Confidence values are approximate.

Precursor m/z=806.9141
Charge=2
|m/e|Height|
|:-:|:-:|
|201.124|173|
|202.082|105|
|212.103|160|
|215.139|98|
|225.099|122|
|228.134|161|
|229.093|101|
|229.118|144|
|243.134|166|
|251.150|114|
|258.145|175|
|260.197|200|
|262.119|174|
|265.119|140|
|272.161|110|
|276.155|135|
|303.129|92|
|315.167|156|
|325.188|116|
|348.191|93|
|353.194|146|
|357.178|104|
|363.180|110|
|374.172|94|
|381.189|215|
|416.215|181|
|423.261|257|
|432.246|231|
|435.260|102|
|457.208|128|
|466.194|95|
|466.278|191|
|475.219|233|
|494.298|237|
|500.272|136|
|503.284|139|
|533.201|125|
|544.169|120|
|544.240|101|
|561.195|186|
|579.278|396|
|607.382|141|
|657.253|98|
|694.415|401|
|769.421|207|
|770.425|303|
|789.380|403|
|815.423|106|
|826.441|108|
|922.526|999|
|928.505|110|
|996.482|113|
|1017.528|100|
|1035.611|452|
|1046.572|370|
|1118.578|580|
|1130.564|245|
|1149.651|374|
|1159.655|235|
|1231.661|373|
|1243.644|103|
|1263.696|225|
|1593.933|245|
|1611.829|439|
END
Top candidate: SDFNNLDISLAYLK
Conf.: 0.99
Monoisotopic mass: 1611.8144 Da | Share of listed intensity explained: 29% | Backbone bonds with an ion: 9 of 13 | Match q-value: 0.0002 | Protein: Conserved oligomeric Golgi complex subunit 3 (COG3, P40094) | Location: 584-597 | Protein's organism: Saccharomyces cerevisiae
Fragment ions: 260.20 -> y(2); 272.16 -> internal SLA; 348.19 -> internal LAY; 423.26 -> y(3); 457.21 -> internal NNLD; 494.30 -> y(4); 561.20 -> b(5)-NH3; 607.38 -> y(5); 694.42 -> y(6); 922.53 -> y(8); 1035.61 -> y(9); 1149.65 -> y(10); 1263.70 -> y(11)

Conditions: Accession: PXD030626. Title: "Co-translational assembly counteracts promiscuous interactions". The sample under study is from Saccharomyces cerevisiae. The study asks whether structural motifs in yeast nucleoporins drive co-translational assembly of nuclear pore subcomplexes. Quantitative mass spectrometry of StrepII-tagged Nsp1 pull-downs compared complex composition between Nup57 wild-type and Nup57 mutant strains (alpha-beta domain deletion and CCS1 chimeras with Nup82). Conditions of this sample: material: affinity pull-down eluate. Enzyme: trypsin. The measurements were made on Orbitrap Fusion Lumos. Charge deconvolution was applied to those fragments whose charge was readable.